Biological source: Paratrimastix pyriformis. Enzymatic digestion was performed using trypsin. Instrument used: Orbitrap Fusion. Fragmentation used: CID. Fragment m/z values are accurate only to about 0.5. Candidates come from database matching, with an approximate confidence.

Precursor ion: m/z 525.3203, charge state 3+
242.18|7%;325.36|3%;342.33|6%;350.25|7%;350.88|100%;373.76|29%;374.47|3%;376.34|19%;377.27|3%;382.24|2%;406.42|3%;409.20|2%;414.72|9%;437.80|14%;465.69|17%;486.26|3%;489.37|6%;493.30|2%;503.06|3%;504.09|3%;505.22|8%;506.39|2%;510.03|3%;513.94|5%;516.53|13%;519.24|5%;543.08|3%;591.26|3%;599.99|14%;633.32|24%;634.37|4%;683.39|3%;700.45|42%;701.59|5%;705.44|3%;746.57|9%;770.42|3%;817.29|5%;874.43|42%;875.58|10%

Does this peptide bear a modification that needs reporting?
Yes, specifically a TMT 6/10/11-plex tag on the N-terminus and a TMT 6/10/11-plex tag on K10.

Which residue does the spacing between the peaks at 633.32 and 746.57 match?
gap=113.25; residue=leucine or isoleucine (L/I); residue mass=113.08

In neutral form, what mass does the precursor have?
Taking the proton mass 1.00728 off the m/z and then multiplying by 3 gives 1572.939 Da.

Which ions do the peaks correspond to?
376.34 y1 +K[TMT6plex]
489.37 y2 +I
700.45 y4 +PN
350.88 y4 2+
414.72 y5 2+ +Q
486.26 b3 +[TMT6plex]-QAG
633.32 b4 +F
746.57 b5 +L
373.76 b5 2+
874.43 b6 +Q
437.80 b6 2+
599.99 b9 2+ +PNI
683.39 y4-NH3
377.27 y1 isotope
634.37 b4 isotope
701.59 y4 isotope
875.58 b6 isotope

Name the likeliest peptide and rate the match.
  [TMT6plex]-QAGFLQPNIK[TMT6plex] (99%)

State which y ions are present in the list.
y1, y2, y4 and y5.

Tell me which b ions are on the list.
b3, b4, b5, b6 and b9.

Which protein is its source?
4-alpha-glucanotransferase (PAPYR_1866, A0ABQ8UTR8), residues 299 to 308.